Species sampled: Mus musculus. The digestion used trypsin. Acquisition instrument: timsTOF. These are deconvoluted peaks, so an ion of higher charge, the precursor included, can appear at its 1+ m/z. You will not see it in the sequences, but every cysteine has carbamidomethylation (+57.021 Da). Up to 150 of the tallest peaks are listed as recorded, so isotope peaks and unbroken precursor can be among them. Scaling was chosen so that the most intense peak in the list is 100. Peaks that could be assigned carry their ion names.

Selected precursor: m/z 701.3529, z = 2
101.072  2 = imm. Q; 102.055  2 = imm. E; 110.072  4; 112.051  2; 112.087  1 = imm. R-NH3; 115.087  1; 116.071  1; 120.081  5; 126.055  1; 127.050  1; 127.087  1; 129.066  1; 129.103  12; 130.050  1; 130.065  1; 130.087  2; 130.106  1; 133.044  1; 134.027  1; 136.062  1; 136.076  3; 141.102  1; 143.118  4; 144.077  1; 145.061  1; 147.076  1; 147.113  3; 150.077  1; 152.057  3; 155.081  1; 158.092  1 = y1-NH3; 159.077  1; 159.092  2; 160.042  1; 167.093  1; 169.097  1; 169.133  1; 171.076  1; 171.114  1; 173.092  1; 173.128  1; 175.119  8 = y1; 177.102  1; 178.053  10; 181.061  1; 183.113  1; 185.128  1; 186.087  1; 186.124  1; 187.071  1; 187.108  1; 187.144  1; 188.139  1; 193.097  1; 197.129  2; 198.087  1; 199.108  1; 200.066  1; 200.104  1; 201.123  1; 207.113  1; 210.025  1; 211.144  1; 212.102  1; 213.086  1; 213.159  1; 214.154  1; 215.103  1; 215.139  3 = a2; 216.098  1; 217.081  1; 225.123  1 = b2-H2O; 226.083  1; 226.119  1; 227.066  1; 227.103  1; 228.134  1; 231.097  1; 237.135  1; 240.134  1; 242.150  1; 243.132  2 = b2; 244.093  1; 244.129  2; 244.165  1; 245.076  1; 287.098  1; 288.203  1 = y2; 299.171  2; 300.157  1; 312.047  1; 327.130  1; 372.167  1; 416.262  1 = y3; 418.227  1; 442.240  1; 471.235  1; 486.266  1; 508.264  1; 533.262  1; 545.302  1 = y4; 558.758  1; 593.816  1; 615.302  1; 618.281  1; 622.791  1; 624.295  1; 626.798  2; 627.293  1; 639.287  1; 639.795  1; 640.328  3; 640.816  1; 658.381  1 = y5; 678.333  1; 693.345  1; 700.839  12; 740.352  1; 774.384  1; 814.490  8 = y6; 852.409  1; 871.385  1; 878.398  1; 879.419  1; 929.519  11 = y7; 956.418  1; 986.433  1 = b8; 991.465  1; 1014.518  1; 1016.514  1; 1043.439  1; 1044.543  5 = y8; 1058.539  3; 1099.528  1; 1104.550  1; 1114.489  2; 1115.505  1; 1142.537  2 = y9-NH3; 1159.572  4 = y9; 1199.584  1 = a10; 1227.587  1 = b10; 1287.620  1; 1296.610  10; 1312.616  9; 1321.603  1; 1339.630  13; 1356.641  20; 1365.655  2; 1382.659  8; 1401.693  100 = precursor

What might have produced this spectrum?
LEDDDRLEQIR, high, 99%

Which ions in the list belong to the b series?
b2, b8 and b10.

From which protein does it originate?
Tryptophan--tRNA ligase, cytoplasmic (Wars1, P32921), residues 411 to 421.